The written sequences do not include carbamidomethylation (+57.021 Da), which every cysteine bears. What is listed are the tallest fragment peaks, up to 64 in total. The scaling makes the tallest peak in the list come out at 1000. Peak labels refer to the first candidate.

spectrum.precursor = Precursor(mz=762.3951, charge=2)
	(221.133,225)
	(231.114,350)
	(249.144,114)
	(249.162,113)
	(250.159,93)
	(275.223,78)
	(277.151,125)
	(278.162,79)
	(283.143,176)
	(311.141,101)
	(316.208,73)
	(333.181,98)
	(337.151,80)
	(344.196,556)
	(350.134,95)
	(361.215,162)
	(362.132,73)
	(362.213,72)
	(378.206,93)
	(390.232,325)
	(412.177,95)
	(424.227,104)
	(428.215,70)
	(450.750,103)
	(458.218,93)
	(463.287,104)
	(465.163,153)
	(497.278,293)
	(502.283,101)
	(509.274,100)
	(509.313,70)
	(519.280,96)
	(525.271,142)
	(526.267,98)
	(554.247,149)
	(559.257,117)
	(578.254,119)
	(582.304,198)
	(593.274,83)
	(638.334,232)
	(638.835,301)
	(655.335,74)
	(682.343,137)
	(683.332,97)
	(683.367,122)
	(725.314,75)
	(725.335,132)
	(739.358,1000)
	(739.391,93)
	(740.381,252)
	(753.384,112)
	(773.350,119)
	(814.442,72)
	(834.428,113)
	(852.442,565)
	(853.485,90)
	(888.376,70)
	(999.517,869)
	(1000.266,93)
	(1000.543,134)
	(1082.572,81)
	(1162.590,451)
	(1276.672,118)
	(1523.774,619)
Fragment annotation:
739.358,y6
999.517,y8
1523.774,prec
852.442,y7
344.196,b3-H2O
1162.590,y9
231.114,b2-H2O
390.232,y3
638.835,y10++ isotope
497.278,a4
638.334,y10++
221.133,a2
283.143,int(YF-CO)
465.163,int(GYED)
525.271,b4
682.343,y5
834.428,y7-H2O
753.384,prec-H2O++
424.227,int(LYF)
311.141,int(YF)
519.280,y4
350.134,int(GYE)
362.213,b3
Best match: FTLYFLGYEDKK
Estimated confidence: confident
Elemental formula: C75H106N14O20
Calculated monoisotopic mass: 1522.7708 Da
Bonds covered: 8 of 11
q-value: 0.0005
Measured neutral mass: 1522.776 Da

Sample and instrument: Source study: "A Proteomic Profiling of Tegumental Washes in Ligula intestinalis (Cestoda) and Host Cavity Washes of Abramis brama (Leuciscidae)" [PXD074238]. The sample: extract: PBS wash with protease inhibitors. Digestion of the proteins employed trypsin. Analysis was carried out on timsTOF Pro.